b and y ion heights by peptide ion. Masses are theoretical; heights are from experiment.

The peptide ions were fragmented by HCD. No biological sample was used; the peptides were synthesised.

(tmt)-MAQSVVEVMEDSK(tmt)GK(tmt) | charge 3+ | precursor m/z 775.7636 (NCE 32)
439.297, int 1000 "y4^2"
983.040, int 240 "y14^2"
947.521, int 230 "y13^2"
361.211, int 200 "b1"
746.407, int 200 "b5"
883.492, int 160 "y12^2"
974.518, int 160 "b7"
1448.696, int 160 "b11"
496.811, int 150 "y5^2"
376.276, int 140 "y1"
433.297, int 140 "y2"
790.442, int 140 "y10^2"
845.475, int 140 "b6"
560.306, int 130 "b3"
676.386, int 130 "y8^2"
975.507, int 130 "b14^2"
946.997, int 120 "b13^2"
1073.586, int 120 "b8"
432.248, int 110 "b2"
561.332, int 110 "y6^2"
1252.697, int 100 "y7"
740.908, int 90 "y9^2"
647.338, int 80 "b4"
992.614, int 80 "y5"
1121.657, int 80 "y6"
626.852, int 70 "y7^2"
839.976, int 70 "y11^2"
877.587, int 70 "y4"
1333.669, int 60 "b10"
1204.627, int 50 "b9"
1351.766, int 40 "y8"
395.781, int 30 "y3^2"

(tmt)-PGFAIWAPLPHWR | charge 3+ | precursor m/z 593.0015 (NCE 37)
805.447, int 1000 "y6"
715.434, int 890 "b5"
602.350, int 760 "b4"
595.310, int 550 "y4"
876.484, int 270 "y7"
531.313, int 240 "b3"
901.513, int 210 "b6"
972.550, int 170 "b7"
1062.563, int 140 "y8"
298.159, int 110 "y4^2"
175.119, int 70 "y1"
708.394, int 70 "y5"
361.198, int 50 "y2"
403.227, int 50 "y6^2"
249.632, int 30 "y3^2"
384.244, int 30 "b2"
498.257, int 20 "y3"

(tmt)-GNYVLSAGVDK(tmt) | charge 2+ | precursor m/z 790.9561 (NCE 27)
376.276, int 1000 "y1"
663.366, int 430 "b4"
805.462, int 430 "y6"
776.450, int 420 "b5"
1205.636, int 410 "b10"
918.546, int 330 "y7"
564.298, int 280 "b3"
647.393, int 280 "y4"
718.430, int 200 "y5"
863.482, int 190 "b6"
491.303, int 170 "y2"
1017.614, int 150 "y8"
934.520, int 130 "b7"
401.235, int 110 "b2"
1090.609, int 100 "b9"
991.541, int 60 "b8"
287.192, int 50 "b1"
1180.677, int 50 "y9"
590.371, int 40 "y3"
1294.720, int 40 "y10"

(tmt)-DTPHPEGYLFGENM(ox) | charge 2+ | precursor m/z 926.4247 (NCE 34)
680.357, int 1000 "b4"
563.772, int 800 "b8^2"
482.240, int 640 "b7^2"
446.245, int 380 "b2"
620.314, int 320 "b9^2"
280.096, int 290 "y2"
345.197, int 240 "b1"
166.053, int 150 "y1"
1126.537, int 100 "b8"
693.848, int 70 "b10^2"
906.452, int 70 "b6"
963.473, int 70 "b7"
722.359, int 60 "b11^2"
786.880, int 60 "b12^2"
543.298, int 50 "b3"
613.229, int 50 "y5"
1239.621, int 50 "b9"
466.160, int 40 "y4"
843.902, int 30 "b13^2"
1386.689, int 30 "b10"
726.313, int 20 "y6"
777.409, int 20 "b5"
1443.711, int 20 "b11"
409.139, int 10 "y3"
1172.493, int 10 "y10"
1572.753, int 10 "b12"

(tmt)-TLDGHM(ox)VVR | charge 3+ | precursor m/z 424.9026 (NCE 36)
616.350, int 1000 "b4"
559.329, int 875 "b3"
175.119, int 361 "y1"
373.256, int 361 "y3"
377.208, int 278 "b5^2"
331.218, int 236 "b1"
444.302, int 181 "b2"
274.187, int 139 "y2"
520.291, int 125 "y4"
450.726, int 56 "b6^2"
329.179, int 42 "y5^2"
357.689, int 42 "y6^2"
753.409, int 28 "b5"